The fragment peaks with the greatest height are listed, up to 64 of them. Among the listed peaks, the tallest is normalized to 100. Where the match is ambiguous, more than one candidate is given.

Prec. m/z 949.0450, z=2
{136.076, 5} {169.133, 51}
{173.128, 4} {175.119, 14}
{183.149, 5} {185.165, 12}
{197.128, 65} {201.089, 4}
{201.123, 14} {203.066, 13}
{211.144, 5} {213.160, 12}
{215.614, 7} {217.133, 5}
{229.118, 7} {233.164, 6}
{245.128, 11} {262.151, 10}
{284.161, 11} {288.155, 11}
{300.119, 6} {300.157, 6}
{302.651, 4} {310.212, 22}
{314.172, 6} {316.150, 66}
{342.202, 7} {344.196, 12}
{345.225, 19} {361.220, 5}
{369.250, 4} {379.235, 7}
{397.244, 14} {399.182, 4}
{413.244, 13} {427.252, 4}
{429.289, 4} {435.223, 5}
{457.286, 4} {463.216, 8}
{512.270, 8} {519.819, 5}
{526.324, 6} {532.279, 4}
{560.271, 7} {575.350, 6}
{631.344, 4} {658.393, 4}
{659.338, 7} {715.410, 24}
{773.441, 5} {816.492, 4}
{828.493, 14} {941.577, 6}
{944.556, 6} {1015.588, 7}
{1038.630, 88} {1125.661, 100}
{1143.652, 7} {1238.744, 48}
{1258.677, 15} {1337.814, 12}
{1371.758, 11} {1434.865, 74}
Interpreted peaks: [(169.133, "int(PV-28)"), (173.128, "int(IS-28)"), (175.119, "y(1)"), (183.149, "int(PI-28)"), (185.165, "int(VI-28)"), (197.128, "int(PV)"), (201.123, "int(IS)"), (203.066, "b(2)"), (211.144, "int(PI)"), (213.160, "int(VI)"), (217.133, "int(FP-28)"), (229.118, "int(DI)"), (245.128, "int(FP)"), (288.155, "a(3)"), (300.157, "int(IEG)"), (310.212, "int(PVI)"), (314.172, "int(AIE)"), (316.150, "b(3)"), (344.196, "int(FPV)"), (345.225, "y(3)"), (397.244, "int(PVIS)"), (435.223, "a(4)"), (463.216, "b(4)"), (519.819, "y(10)^2"), (532.279, "a(5)"), (560.271, "b(5)"), (631.344, "a(6)"), (658.393, "y(6)"), (659.338, "b(6)"), (715.410, "y(7)"), (828.493, "y(8)"), (941.577, "y(9)"), (1038.630, "y(10)"), (1125.661, "y(11)"), (1238.744, "y(12)"), (1337.814, "y(13)"), (1434.865, "y(14)")]
Proposed peptide: SDIFPVISPILGAIEGLR (confidence 99%)
Calculated mass: 1896.0720 Da; Share of listed intensity explained: 81%; Bonds covered: 13 of 17; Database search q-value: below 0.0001; From protein: Proteasome assembly chaperone 1 (EmuJ_000857100, A0A068YF81); Precursor neutral mass: 1896.075 Da

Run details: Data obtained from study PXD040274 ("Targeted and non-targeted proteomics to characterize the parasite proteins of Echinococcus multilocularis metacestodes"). Sample organism: Echinococcus multilocularis. Sample details: material: metacestode vesicle tissue; method: nanoLC C18, Q Exactive, data-dependent label-free. Digestion was done with trypsin. The fragmentation method was HCD.